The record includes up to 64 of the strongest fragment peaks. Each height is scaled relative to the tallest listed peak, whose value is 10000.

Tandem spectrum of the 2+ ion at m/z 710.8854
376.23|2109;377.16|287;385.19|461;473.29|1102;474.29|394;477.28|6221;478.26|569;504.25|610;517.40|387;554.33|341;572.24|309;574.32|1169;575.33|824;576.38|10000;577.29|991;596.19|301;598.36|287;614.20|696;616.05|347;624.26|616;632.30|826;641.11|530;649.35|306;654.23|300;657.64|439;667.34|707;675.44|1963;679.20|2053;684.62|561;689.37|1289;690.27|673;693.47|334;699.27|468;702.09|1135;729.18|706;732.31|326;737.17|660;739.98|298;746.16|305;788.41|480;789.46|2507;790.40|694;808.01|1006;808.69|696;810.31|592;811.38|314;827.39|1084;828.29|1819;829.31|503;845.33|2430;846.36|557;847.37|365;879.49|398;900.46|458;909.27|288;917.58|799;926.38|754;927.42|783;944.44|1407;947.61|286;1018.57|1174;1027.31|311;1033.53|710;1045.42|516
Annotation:
m/z 576.38: y_3
m/z 477.28: y_2
m/z 789.46: y_5
m/z 845.33: b_7
m/z 376.23: y_1
m/z 675.44: y_4
m/z 828.29: b_7-NH3
m/z 944.44: b_8
m/z 1018.57: y_7
m/z 574.32: y_8++
m/z 702.09: parent-H2O++
m/z 827.39: b_7-H2O
m/z 577.29: y_3 13C
m/z 632.30: b_5
m/z 917.58: y_6
m/z 927.42: b_8-NH3
m/z 926.38: b_8-H2O
m/z 729.18: b_6-NH3
m/z 614.20: b_5-H2O
m/z 790.40: y_5 13C
m/z 504.25: b_4
m/z 478.26: y_2 13C
m/z 846.36: b_7 13C
m/z 1045.42: b_9
m/z 829.31: b_7-NH3 13C
m/z 385.19: b_3-H2O
m/z 377.16: y_1 13C
Candidate sequences:
* WSETQNVVTK[+229.1629] - confident
Elemental formula: C60[13C]4H102N15[15N]O20 | Calculated monoisotopic mass: 1419.7561 Da | Mass error: +0.1 ppm | Cleavages seen: 8 of 9 | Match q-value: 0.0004 | Species: Homo sapiens | Observed mass: 1419.756 Da | Order not fixed by the main ion series: W1-S2

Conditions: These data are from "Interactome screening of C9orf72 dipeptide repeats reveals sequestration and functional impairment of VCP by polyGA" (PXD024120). The sample derives from Homo sapiens. Experimental condition: strain: HEK293T; material: cells; extract: streptavidin pull-down of biotinylated proteins; mixed conditions: BioID2 alone, BioID2-polyGP, -polyGA, -polyPA, -polyGR, -polyPR, pools. Protein digestion was performed with trypsin. The spectra come from Orbitrap Fusion Lumos, and fragmentation was by CID. Fragment m/z values are accurate only to about 0.5.